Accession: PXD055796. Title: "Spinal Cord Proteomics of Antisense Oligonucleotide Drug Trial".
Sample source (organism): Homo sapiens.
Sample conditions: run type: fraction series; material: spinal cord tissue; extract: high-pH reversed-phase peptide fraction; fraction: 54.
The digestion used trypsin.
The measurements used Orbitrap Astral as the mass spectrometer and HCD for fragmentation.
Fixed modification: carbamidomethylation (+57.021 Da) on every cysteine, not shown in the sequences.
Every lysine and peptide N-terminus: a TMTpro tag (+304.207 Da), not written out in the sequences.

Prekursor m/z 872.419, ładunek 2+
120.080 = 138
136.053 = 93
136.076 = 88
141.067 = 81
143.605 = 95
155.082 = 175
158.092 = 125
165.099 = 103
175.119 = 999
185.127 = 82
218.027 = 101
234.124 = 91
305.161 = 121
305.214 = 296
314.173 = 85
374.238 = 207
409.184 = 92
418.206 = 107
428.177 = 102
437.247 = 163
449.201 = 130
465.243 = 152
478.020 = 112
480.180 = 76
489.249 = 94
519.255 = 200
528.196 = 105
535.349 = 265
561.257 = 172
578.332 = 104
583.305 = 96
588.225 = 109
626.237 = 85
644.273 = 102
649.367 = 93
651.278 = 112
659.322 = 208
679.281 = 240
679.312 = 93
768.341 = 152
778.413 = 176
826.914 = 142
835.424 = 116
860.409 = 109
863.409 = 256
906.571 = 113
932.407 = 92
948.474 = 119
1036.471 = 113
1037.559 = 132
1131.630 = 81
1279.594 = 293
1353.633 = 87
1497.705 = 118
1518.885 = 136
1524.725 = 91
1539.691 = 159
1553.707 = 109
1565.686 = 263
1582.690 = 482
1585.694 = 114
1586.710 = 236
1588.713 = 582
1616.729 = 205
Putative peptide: CLAETSVCGATDR
Confidence in the match: 0.99
Modifications: only the fixed ones
Calculated mass: 1742.8252 Da
Matched intensity: 33%
Bond coverage: 8 of 12
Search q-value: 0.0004
Protein's organism: Homo sapiens
Precursor neutral mass: 1742.823 Da
Labelled peaks:
ion	m/z
y(1)	175.119
tag ion	305.214
y(12)	1279.594
prec-18(2+)	863.409
y(6)	679.281
y(5)	519.255
b(4)	778.413
a(1)	437.247
b(1)	465.243
y(1)-17	158.092
b(6)-18	948.474
b(2)	578.332
b(3)	649.367
b(10)	1353.633
internal LAE	314.173